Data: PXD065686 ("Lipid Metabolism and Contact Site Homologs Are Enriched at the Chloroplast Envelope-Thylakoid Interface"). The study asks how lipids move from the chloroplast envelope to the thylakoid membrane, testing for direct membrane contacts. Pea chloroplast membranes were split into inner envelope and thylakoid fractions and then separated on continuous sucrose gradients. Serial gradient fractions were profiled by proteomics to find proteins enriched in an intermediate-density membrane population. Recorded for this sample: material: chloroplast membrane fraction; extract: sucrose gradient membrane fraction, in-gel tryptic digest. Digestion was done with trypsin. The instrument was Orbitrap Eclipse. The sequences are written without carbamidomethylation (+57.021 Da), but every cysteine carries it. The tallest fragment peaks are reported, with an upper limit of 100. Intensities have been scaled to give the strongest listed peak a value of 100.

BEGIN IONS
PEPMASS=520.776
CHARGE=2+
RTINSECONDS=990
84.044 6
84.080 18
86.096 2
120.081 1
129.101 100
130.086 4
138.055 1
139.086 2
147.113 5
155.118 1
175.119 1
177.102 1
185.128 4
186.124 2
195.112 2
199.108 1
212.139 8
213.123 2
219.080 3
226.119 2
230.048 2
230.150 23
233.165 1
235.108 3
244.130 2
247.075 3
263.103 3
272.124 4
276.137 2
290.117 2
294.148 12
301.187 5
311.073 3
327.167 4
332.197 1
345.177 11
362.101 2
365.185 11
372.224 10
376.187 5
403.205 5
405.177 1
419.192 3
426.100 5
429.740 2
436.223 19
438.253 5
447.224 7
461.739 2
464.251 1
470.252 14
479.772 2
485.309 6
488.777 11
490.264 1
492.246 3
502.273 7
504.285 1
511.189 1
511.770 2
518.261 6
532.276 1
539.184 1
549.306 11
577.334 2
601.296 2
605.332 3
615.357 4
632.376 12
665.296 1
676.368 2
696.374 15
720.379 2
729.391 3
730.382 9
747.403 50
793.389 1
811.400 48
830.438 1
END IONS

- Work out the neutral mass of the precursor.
  1039.537 Da, the result of (m/z minus 1.00728) times 2.

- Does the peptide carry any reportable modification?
  Yes (oxidation on M8).

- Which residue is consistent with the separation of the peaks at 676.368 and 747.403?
  Peak-to-peak difference 71.035; matches alanine (A), residue mass 71.037.

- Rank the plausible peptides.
  TKDFIAAM(ox)K
How sure: 99%

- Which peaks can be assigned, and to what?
  84.080 → imm(K-NH3)
86.096 → imm(L/I)
120.081 → imm(F)
129.101 → y1-H2O+
130.086 → y1-NH3+
147.113 → y1+
185.128 → internal-IA
212.139 → b2-H2O+
213.123 → b2-NH3+
219.080 → internal-AM(ox)
230.150 → b2+
235.108 → internal-DF-CO
244.130 → internal-KD
263.103 → internal-DF
276.137 → y2-H2O+
290.117 → internal-AAM(ox)
294.148 → y2+
301.187 → y3-CH4SO+
327.167 → b3-H2O+
332.197 → internal-FIA
345.177 → b3+
365.185 → y3+
372.224 → y4-CH4SO+
376.187 → internal-DFI
419.192 → y4-NH3+
436.223 → y4+
438.253 → y8-CH4SO++
447.224 → internal-DFIA
461.739 → y8-NH3++
464.251 → a4+
470.252 → y8++
485.309 → y5-CH4SO+
488.777 → parent-CH4SO++
492.246 → b4+
504.285 → internal-KDFI
511.770 → parent-H2O++
532.276 → y5-NH3+
549.306 → y5+
577.334 → a5+
605.332 → b5+
632.376 → y6-CH4SO+
676.368 → b6+
696.374 → y6+
729.391 → b7-H2O+
730.382 → b7-NH3+
747.403 → b7+
793.389 → y7-H2O+
811.400 → y7+
830.438 → b8-CH4SO+